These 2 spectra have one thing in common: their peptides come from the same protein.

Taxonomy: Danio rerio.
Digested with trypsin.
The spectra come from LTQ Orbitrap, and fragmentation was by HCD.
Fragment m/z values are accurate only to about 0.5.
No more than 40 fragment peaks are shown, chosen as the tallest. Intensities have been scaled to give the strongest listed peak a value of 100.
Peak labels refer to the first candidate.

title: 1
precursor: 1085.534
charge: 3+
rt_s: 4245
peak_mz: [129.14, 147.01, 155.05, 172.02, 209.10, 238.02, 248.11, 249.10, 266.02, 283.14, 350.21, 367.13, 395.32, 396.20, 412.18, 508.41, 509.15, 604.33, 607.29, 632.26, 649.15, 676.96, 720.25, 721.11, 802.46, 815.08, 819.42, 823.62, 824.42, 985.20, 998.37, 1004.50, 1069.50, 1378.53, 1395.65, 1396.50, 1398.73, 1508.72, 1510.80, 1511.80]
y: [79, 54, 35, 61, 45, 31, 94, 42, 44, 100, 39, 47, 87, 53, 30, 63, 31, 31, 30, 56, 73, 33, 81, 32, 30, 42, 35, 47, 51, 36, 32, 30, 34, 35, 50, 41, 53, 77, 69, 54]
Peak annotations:
- y1 +K, 147.01
- y2 +T, 248.11
- y3 +F, 395.32
- y4 +L, 508.41
- y5 +V, 607.29
- y13, 1510.80
- b1 +[Delta:H(2)C(2)]-Q, 155.05
- b2 +Q, 283.14
- b5 +TQH, 649.15
- b6 +A, 720.25
- b7 +V, 819.42
- b12, 1395.65
- b13 +I, 1508.72
- b14(2+) +H, 823.62
- y1-H2O, 129.14
- b7-NH3, 802.46
- b6 iso1, 721.11
- b12 iso1, 1396.50
- y13 iso1, 1511.80
Rank 1: [Delta:H(2)C(2)]-QQTQHAVEGDC[Carbamidomethyl]DIHVLKQDGQFSVLFTK [good, 90%]

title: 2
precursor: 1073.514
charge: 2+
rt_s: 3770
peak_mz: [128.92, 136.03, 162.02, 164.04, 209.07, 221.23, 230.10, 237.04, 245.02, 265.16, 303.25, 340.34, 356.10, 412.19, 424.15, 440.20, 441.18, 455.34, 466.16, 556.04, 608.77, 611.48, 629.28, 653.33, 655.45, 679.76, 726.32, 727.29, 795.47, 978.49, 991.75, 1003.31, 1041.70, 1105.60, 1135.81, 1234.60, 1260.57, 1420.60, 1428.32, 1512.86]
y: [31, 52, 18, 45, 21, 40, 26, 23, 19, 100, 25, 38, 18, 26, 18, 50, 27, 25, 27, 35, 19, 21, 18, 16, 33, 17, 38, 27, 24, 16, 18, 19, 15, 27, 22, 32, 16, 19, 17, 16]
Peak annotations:
- y3 +VGK, 303.25
- y4 +H, 440.20
- y11, 1105.60
- y12 +E, 1234.60
- y14 +SV, 1420.60
- b1 +[Delta:H(2)C(2)]-H, 164.04
- b2 +T, 265.16
- b3 +F, 412.19
- b5 +SG, 556.04
- b6 +V, 655.45
- b7 +A, 726.32
- b10 +SVE, 1041.70
- y1-H2O, 128.92
- b8-H2O, 795.47
- a1, 136.03
- a2, 237.04
- y12-H2O(2+) or b12(2+), 608.77
Rank 1: [Delta:H(2)C(2)]-HTFSGVASVESSSGEAFHVGK [good, 85%]; or something else [speculative, 15%]

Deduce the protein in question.
Alpha-2-HS-glycoprotein (AHSG, P12763, Bos taurus).

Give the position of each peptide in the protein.
QQTQHAVEGDCDIHVLKQDGQFSVLFTK (104-131), HTFSGVASVESSSGEAFHVGK (313-333).

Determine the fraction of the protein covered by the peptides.
Sequence coverage: 49/359 residues, 14%.